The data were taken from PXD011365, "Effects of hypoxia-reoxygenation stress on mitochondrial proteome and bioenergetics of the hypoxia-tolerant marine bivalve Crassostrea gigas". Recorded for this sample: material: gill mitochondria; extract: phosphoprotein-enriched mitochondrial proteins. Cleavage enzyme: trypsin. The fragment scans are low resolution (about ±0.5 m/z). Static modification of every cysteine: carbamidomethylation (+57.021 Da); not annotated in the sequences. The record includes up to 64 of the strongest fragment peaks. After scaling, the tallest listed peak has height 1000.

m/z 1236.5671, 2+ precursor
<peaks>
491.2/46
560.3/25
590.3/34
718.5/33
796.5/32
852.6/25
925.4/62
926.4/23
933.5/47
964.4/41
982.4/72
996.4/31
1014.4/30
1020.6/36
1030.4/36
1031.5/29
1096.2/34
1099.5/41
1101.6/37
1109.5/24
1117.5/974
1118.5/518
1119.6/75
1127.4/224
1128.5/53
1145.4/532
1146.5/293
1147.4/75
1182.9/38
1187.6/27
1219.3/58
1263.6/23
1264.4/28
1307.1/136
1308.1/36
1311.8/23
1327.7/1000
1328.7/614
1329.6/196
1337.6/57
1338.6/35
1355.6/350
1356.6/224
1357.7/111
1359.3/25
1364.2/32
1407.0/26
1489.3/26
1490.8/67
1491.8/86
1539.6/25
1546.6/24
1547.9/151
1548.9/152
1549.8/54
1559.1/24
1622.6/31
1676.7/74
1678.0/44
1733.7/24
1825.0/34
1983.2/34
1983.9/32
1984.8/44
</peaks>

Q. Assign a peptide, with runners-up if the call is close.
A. {"DLMCEFEGYPIPSSQQVAWSK": 0.99}

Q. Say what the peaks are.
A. y4 at 491.2, y5 at 590.3, y6 at 718.5, b7 at 925.4, b7 M+1 at 926.4, y8 at 933.5, b8-H2O at 964.4, b8 at 982.4, y9 at 1020.6, y10-H2O at 1099.5, y10 at 1117.5, y10 M+1 at 1118.5, b9-H2O at 1127.4, b9-H2O M+1 at 1128.5, b9 at 1145.4, b9 M+1 at 1146.5, y12 at 1327.7, y12 M+1 at 1328.7, b11-H2O at 1337.6, b11-H2O M+1 at 1338.6, b11 at 1355.6, b11 M+1 at 1356.6, y13 at 1490.8, b13 at 1539.6, y14 at 1547.9, y14 M+1 at 1548.9, y15 at 1676.7

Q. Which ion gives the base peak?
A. The peak at m/z 1327.7 is the ion y12, which here means the last 12 residues (PIPSSQQVAWSK), charge 1+.

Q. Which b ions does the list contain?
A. b7, b8, b9, b11 and b13.

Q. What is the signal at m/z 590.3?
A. You are looking at y5 at m/z 590.3, which corresponds to the last 5 residues (VAWSK), charge 1+.